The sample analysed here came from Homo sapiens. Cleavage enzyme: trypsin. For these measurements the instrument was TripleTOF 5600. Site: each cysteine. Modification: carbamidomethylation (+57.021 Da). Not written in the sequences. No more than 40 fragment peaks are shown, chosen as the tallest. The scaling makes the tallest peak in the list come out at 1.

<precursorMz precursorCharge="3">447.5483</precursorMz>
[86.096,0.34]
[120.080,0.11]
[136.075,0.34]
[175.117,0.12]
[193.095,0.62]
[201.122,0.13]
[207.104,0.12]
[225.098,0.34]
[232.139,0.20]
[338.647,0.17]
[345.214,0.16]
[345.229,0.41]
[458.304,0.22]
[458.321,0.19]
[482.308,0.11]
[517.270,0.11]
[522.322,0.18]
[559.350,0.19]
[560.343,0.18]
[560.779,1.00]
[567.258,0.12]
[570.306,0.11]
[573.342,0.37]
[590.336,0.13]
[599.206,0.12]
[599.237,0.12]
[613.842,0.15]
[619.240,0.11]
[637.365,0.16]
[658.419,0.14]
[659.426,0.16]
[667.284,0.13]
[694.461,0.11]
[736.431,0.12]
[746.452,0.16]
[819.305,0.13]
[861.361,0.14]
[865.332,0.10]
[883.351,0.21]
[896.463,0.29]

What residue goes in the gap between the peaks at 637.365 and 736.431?
Observed 99.066, residue mass 99.068, matched to valine (V).

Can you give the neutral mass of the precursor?
1339.623 Da [(m/z − 1.00728) × 3].

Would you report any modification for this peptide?
No modification to report.

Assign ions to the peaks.
y(4) (522.322) | y(5) (637.365) | y(6) (736.431) | y(7) (896.463) | y(8)^2 (517.270) | y(9)^2 (560.779) | b(7) (819.305) | a(2) (193.095) | Imm-L/I (86.096) | Imm-Y (136.075)

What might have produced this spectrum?
GYSHCVDVYIK (0.99)

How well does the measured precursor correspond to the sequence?
theoretical_mz=447.5483; error=0.0 ppm.